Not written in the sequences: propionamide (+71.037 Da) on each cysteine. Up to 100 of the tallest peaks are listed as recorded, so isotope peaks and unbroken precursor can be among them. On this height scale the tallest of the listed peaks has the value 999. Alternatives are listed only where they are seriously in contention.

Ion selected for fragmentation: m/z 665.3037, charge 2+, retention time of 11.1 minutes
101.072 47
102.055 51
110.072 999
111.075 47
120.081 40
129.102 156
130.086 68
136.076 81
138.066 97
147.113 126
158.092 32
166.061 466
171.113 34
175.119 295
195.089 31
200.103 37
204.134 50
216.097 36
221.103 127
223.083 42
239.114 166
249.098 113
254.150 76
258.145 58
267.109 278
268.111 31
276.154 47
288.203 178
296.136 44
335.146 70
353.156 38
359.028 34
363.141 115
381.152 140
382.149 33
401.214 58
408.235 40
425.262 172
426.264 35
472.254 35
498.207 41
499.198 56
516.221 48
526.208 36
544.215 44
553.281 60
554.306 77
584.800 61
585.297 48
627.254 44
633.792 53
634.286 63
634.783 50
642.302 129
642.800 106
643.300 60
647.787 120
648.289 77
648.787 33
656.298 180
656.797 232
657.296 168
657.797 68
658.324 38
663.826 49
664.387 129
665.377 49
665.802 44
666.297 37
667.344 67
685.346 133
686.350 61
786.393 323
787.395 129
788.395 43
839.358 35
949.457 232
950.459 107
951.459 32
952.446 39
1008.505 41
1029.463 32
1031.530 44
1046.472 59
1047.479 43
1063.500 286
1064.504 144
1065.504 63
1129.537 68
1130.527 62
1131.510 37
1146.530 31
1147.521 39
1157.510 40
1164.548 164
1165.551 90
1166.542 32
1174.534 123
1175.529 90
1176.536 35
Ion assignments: 102.055 imm. E, 110.072 imm. H, 111.075 imm. H iso1, 136.076 imm. Y, 138.066 a(1), 158.092 y(1)-NH3, 166.061 b(1), 175.119 y(1), 216.097 internal TN, 239.114 a(2), 249.098 b(2)-H2O, 267.109 b(2), 268.111 b(2) iso1, 288.203 y(2), 353.156 a(3), 363.141 b(3)-H2O, 381.152 b(3), 408.235 y(3)-NH3, 425.262 y(3), 426.264 y(3) iso1, 499.198 internal TMEH, 516.221 a(4), 526.208 b(4)-H2O, 544.215 b(4), 554.306 y(4), 627.254 b(5)-H2O, 656.298 parent-H2O 2+, 656.797 parent-NH3 2+, 657.296 parent-NH3 2+ iso1, 657.797 parent-NH3 2+ iso2, 685.346 y(5), 686.350 y(5) iso1, 786.393 y(6), 787.395 y(6) iso1, 788.395 y(6) iso2, 949.457 y(7), 950.459 y(7) iso1, 951.459 y(7) iso2, 1046.472 y(8)-NH3, 1047.479 y(8)-NH3 iso1, 1063.500 y(8), 1064.504 y(8) iso1, 1065.504 y(8) iso2, 1146.530 y(9)-H2O, 1147.521 y(9)-NH3, 1164.548 y(9), 1165.551 y(9) iso1
Interpretation: [Formyl]-HTNYTMEHIR
Est. probability: 90%
Modified residues: formylation on the N-terminus
Share of listed intensity explained: 66%
Bonds covered: 9 of 9
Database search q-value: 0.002
Measured neutral mass: 1328.593 Da
Order taken from the database: none

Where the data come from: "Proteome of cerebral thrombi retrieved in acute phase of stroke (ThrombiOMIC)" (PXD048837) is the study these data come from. Sample organism: Homo sapiens. Recorded for this sample: material: cerebral thrombus; clinical group: acute ischemic stroke with large vessel occlusion; treatment: mechanical thrombectomy; extract: gel portion 130-40 kDa, in-gel tryptic digest. Peptides were generated by digestion with trypsin. Tandem mass spectra were obtained on Q Exactive by means of HCD fragmentation.